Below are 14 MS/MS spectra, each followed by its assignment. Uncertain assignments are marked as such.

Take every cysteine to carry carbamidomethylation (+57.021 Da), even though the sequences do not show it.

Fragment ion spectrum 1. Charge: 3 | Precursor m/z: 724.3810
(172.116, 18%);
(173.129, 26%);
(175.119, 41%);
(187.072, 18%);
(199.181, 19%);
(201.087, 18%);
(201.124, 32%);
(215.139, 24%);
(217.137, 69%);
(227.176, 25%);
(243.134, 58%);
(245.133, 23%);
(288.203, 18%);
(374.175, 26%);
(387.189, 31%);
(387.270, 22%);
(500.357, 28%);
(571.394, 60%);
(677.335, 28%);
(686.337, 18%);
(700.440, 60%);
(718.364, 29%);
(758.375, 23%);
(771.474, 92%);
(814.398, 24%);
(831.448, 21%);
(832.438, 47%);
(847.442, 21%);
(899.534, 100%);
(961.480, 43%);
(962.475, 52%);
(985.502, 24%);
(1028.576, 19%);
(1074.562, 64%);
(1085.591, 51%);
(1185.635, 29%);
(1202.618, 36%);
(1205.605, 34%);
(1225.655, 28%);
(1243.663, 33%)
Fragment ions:
mz,ion
175.12,y1
288.20,y2
387.27,y3
500.36,y4
571.39,y5
700.44,y6
771.47,y7
899.53,y9
1028.58,y10
1085.59,y11
1243.66,y13
201.12,b2
387.19,b4
686.34,b7
814.40,b8
1225.66,y13-H2O
173.13,a2
187.07,int. AD
201.09,int. AE
Top hit: VTADVAEQLGTGEGAAEALVLR isolated at M+1, probability 98%
PTMs: none
Formula: C92H156N26O34
Bond coverage: 15 of 21
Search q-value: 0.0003
Precursor neutral mass: 2170.121 Da (M+1 peak)

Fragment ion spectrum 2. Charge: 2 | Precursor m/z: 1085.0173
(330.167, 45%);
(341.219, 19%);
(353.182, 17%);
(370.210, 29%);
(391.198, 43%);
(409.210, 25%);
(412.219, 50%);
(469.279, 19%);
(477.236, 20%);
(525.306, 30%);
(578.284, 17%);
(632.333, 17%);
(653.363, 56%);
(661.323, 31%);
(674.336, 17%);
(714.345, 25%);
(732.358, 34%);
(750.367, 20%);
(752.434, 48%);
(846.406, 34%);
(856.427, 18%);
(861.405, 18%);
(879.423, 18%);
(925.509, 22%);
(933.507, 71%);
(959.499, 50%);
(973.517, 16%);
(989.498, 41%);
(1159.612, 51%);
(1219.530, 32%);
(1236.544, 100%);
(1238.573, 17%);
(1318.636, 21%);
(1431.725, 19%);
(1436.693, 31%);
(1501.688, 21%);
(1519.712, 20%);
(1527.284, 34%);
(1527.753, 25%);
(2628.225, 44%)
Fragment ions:
mz,ion
409.21,y3
933.51,y8
330.17,b3
477.24,b4
578.28,b5
750.37,b7
1236.54,b11
391.20,y3-H2O
661.32,b6-H2O
732.36,b7-H2O
861.41,b8-H2O
1501.69,b14-H2O
341.22,int. VQI
370.21,int. QIQ
412.22,int. QPSV
469.28,int. VQIQ
525.31,int. PSVQI
653.36,int. PSVQIQ
Top hit: SEIFTTAEDNQPSVQIQVY, probability 90%
PTMs: none
Formula: C95H145N23O35
Bond coverage: 6 of 18
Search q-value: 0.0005
Precursor neutral mass: 2168.020 Da

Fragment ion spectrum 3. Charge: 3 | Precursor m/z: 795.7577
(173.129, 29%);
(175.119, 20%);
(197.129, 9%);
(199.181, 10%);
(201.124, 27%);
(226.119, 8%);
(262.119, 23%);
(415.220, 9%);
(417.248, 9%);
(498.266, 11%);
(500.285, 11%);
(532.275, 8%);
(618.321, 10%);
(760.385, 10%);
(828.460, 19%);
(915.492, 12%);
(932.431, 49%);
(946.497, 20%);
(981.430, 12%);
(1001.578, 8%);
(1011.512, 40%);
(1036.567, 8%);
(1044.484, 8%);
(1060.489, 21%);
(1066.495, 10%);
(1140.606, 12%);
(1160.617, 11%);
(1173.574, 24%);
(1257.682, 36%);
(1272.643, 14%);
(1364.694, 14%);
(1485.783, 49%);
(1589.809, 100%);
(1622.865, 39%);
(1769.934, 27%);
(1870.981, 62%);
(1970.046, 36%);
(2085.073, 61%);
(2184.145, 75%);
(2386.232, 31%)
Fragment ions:
mz,ion
175.12,y1
1622.87,y15
1769.93,y16
1870.98,y17
1970.05,y18
2085.07,y19
2184.15,y20
201.12,b2
415.22,b4
173.13,a2
197.13,int. PV
Top hit: TVVDVTFHGEAATRPVISELSR isolated at M+1, probability 90%
PTMs: none
Formula: C104H170N30O34
Bond coverage: 7 of 21
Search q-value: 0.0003
Precursor neutral mass: 2384.251 Da (M+1 peak)

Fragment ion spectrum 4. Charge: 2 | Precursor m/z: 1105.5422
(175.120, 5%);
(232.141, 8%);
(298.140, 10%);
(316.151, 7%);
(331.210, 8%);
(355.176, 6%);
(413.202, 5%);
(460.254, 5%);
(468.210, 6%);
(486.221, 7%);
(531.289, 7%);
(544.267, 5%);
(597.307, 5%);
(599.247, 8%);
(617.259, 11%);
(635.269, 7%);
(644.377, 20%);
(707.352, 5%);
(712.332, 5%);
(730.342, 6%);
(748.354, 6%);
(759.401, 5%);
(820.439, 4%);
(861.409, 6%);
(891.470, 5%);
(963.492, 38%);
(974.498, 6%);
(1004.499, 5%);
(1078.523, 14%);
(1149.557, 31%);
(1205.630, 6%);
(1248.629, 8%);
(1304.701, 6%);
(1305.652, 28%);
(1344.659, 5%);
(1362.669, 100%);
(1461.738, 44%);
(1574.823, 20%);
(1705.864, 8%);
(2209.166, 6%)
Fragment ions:
mz,ion
175.12,y1
232.14,y2
331.21,y3
460.25,y4
531.29,y5
644.38,y6
759.40,y7
963.49,y9
1078.52,y10
1149.56,y11
1248.63,y12
1305.65,y13
1362.67,y14
1461.74,y15
1574.82,y16
1705.86,y17
316.15,b3
635.27,b6
748.35,b7
1344.66,y14-H2O
298.14,b3-H2O
486.22,b5-H2O
617.26,b6-H2O
730.34,b7-H2O
Top hit: DSLSTMLVGGVADGFDLAEVGR isolated at M+1, probability 99%
PTMs: none
Formula: C94H153N25O34S
Bond coverage: 17 of 21
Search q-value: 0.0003
Precursor neutral mass: 2209.070 Da (M+1 peak)

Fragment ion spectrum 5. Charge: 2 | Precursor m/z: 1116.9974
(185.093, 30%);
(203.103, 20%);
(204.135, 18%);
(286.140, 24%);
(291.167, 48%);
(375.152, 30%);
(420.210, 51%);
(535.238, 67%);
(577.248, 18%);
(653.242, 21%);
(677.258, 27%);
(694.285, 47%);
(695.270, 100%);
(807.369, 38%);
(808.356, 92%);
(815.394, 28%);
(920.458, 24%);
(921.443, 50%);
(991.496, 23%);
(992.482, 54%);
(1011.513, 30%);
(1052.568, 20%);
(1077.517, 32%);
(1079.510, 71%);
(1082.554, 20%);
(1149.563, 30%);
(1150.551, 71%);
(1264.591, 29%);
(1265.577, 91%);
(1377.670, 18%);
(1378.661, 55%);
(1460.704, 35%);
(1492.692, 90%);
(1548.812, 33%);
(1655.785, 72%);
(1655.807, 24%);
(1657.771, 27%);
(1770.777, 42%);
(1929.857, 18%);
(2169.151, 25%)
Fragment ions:
mz,ion
204.14,y2
291.17,y3
420.21,y4
535.24,y5
695.27,y6
808.36,y7
921.44,y8
992.48,y9
1079.51,y10
1150.55,y11
1265.58,y12
1378.66,y13
1929.86,y18
203.10,b2
577.25,b6
677.26,y6-H2O
185.09,b2-H2O
286.14,b3-H2O
375.15,int. TGTD
Top hit: TTTGTDYDLDASALLCN[+0.9840]ESGK, probability 98%
PTMs: deamidation on N17
Formula: C91H145N23O40S
Bond coverage: 15 of 20
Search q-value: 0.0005
Precursor neutral mass: 2231.980 Da

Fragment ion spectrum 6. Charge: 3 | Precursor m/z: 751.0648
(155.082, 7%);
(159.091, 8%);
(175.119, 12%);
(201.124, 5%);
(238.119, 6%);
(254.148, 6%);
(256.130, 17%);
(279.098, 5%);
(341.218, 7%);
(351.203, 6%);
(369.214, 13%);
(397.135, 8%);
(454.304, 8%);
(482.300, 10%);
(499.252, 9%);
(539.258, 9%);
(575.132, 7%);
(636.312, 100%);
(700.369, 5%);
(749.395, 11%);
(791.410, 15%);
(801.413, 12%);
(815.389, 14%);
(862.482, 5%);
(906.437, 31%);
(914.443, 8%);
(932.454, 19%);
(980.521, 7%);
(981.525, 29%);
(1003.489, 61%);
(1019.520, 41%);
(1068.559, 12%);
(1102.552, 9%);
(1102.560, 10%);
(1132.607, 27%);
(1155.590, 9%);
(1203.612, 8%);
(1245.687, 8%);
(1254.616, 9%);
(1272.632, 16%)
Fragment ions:
mz,ion
539.26,y6
636.31,y7
749.40,y8
862.48,y9
700.37,b6
801.41,b7
932.45,b8
1003.49,b9
1102.56,b10
1203.61,b11
914.44,b8-H2O
1272.63,b12-H2O
201.12,int. VT
238.12,int. PSA-H2O
256.13,int. PSA
Top hit: TRDEVVTMAVTSVLIPPSAAGH, probability 90%
PTMs: none
Formula: C97H163N27O32S
Bond coverage: 10 of 21
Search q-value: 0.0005
Precursor neutral mass: 2250.173 Da

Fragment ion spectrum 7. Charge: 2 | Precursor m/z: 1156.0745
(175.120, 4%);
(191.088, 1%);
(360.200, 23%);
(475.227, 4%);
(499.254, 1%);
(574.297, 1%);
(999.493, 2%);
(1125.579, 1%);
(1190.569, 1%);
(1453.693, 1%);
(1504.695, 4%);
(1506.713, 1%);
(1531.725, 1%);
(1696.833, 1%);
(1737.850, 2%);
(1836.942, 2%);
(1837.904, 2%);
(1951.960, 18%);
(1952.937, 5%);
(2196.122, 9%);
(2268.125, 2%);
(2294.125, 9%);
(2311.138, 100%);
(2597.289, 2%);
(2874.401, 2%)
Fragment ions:
mz,ion
175.12,y1
360.20,y3
475.23,y4
574.30,y5
999.49,y9
2196.12,y20
499.25,b5
1737.85,b16
1836.94,b17
1951.96,b18
1453.69,y12-NH3
2311.14,p
Top hit: DLAQAVSGVWERPAQEVN[+0.9840]GQR, probability 90%
PTMs: deamidation on N18
Formula: C98H155N31O34
Bond coverage: 7 of 20
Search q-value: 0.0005
Precursor neutral mass: 2310.134 Da

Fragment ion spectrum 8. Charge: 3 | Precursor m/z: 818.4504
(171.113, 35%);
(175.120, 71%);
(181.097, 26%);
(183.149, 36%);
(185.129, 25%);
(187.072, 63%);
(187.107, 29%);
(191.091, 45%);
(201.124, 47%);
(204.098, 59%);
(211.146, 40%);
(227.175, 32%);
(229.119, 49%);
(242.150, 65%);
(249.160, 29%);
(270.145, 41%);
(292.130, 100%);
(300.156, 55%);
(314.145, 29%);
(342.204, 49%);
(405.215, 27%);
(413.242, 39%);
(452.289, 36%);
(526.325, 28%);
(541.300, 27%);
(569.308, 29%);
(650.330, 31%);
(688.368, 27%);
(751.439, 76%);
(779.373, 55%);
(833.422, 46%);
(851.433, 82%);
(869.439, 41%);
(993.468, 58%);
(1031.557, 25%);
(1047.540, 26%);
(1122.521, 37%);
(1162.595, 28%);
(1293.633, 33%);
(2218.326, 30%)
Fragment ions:
mz,ion
204.10,y2
869.44,b8
187.07,y2-NH3
314.15,y3-H2O
270.15,b3-H2O
688.37,b7-H2O
851.43,b8-H2O
Top hit: TSVGLFTYPILQIADILLYQAN, probability 60%
Precursor neutral mass: 2452.329 Da

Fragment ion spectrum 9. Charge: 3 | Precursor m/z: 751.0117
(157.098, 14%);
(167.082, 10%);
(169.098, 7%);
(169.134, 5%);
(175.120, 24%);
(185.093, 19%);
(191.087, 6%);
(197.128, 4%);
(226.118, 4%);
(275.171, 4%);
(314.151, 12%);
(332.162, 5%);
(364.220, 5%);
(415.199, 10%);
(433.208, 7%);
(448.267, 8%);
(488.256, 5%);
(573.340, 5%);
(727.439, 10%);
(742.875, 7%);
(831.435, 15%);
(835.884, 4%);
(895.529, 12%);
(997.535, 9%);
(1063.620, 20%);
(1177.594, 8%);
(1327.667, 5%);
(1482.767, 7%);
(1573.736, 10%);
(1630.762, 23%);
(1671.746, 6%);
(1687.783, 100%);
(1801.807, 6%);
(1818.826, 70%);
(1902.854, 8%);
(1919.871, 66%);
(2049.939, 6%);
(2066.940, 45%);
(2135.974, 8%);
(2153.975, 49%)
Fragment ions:
mz,ion
175.12,y1
831.44,y6
1573.74,y14
1630.76,y15
1687.78,y16
1818.83,y17
1919.87,y18
2066.94,y19
2153.98,y20
185.09,b2
332.16,b3
433.21,b4
835.88,y16-NH3^2
1801.81,y17-NH3
1902.85,y18-NH3
2135.97,y20-H2O
167.08,b2-H2O
314.15,b3-H2O
415.20,b4-H2O
157.10,a2
Top hit: PSFTMGGAGSGFAHDEEELRR, probability 99%
PTMs: none
Formula: C95H143N29O33S
Bond coverage: 9 of 20
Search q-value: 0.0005
Precursor neutral mass: 2250.013 Da

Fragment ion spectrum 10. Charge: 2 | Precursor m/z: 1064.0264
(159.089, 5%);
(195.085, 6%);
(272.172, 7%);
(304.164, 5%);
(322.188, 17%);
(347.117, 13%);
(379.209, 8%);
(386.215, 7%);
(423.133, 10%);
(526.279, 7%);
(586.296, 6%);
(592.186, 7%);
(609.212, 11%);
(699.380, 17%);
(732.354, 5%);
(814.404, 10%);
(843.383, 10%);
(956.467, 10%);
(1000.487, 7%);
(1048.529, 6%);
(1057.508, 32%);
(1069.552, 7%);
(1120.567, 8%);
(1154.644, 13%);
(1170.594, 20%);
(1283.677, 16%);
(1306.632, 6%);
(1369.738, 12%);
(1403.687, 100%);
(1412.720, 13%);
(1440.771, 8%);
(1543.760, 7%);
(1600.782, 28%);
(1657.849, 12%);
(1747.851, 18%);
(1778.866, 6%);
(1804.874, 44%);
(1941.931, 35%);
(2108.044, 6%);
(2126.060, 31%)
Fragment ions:
mz,ion
272.17,y2
386.22,y3
586.30,y5
699.38,y6
814.40,y7
1000.49,y8
1057.51,y9
1170.59,y10
1283.68,y11
1412.72,y12
1543.76,y13
1600.78,y14
1747.85,y15
1804.87,y16
1941.93,y17
322.19,b3
379.21,b4
526.28,b5
843.38,b8
956.47,b9
1069.55,b10
2126.06,p
159.09,immonium W
Top hit: IAHGFGMELLGWDIAENPR isolated at M+1, probability 99%
PTMs: none
Formula: C96H144N26O27S
Bond coverage: 15 of 18
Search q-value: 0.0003
Precursor neutral mass: 2126.038 Da (M+1 peak)

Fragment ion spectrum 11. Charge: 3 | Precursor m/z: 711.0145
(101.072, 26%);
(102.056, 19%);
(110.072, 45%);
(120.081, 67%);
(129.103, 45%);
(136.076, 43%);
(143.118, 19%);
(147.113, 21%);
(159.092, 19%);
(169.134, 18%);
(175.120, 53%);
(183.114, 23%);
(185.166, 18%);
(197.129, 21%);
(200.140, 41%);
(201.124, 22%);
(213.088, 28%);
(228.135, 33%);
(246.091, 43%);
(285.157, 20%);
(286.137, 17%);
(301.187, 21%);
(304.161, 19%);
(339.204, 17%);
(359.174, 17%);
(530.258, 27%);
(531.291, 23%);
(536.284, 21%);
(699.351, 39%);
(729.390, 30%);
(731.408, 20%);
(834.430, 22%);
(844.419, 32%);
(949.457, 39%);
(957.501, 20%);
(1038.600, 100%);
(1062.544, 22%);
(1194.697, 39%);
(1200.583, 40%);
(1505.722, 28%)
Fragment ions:
mz,ion
175.12,y1
531.29,y5
731.41,y7
949.46,y18-H2O^2
102.06,immonium E
Top hit: SAGAEPVVCDLETATVADVAR, probability 45%
Precursor neutral mass: 2130.022 Da

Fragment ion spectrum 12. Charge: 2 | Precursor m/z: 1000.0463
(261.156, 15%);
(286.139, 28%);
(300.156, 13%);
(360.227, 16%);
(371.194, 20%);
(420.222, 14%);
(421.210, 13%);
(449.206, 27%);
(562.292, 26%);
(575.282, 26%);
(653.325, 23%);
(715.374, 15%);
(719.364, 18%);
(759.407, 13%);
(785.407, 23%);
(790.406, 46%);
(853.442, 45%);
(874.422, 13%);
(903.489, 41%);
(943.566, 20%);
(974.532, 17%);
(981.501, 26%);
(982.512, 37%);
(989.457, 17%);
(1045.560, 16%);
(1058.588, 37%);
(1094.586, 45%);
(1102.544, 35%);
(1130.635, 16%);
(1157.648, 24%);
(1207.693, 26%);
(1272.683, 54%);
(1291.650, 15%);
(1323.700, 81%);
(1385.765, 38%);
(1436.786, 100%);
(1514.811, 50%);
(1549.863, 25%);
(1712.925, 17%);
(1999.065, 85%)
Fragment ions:
mz,ion
943.57,y9
1058.59,y10
1157.65,y11
1272.68,y12
1385.77,y13
1514.81,y14
371.19,b4
Top hit: AELGIELDVDTAALLDLAR isolated at M+1, probability 90%
PTMs: none
Formula: C87H148N22O31
Bond coverage: 7 of 18
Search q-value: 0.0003
Precursor neutral mass: 1998.078 Da (M+1 peak)

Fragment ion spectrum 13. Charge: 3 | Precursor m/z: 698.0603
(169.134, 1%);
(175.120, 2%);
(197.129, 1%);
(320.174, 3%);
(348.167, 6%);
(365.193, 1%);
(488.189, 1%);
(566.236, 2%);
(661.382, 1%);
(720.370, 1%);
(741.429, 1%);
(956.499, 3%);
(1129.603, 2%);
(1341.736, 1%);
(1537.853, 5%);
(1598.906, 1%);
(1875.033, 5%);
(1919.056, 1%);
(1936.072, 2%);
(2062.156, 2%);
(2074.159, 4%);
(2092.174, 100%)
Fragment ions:
mz,ion
175.12,y1
720.37,y6
1341.74,y12
1537.85,y14
1598.91,b15
956.50,y8-NH3
1875.03,y17-NH3
2092.17,p
Top hit: ISPTRPVPASIPRPEYVGR, probability 90%
PTMs: none
Formula: C94H154N28O26
Bond coverage: 5 of 18
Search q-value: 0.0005
Precursor neutral mass: 2091.159 Da

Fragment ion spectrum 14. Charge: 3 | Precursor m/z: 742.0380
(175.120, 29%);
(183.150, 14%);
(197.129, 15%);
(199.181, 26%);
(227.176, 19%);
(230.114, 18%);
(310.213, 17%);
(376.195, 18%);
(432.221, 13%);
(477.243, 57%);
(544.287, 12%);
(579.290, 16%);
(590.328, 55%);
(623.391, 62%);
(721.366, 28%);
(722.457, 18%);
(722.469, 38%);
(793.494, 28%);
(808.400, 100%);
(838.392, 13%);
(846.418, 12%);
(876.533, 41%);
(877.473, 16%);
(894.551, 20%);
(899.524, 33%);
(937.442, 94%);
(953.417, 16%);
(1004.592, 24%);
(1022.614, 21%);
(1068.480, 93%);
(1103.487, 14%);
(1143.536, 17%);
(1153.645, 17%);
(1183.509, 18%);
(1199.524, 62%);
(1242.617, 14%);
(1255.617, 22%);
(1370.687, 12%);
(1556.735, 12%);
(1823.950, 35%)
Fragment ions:
mz,ion
175.12,y1
432.22,y4
579.29,y5
838.39,y7
953.42,y8
1183.51,y10
Top hit: FLIAQANAPLTEDMQFAEGR isolated at M+2, probability 90%
PTMs: none
Formula: C98H152N26O31S
Bond coverage: 6 of 19
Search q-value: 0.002
Precursor neutral mass: 2223.092 Da (M+2 peak)

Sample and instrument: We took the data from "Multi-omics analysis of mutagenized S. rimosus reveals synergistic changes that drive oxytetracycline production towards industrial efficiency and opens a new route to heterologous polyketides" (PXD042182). organism=Streptomyces rimosus subsp. rimosus. Glass-bead lysis in ammonium bicarbonate, trifluoroethanol, DTT/iodoacetamide, trypsin digestion, SepPak cleanup; nanoLC C18 67 min gradient on Q Exactive Plus, data-dependent top 10 HCD; MaxQuant label-free quantification. The peptides come from proteins digested with trypsin. Fragment m/z values are singly charged equivalents where a charge could be assigned, and as recorded otherwise.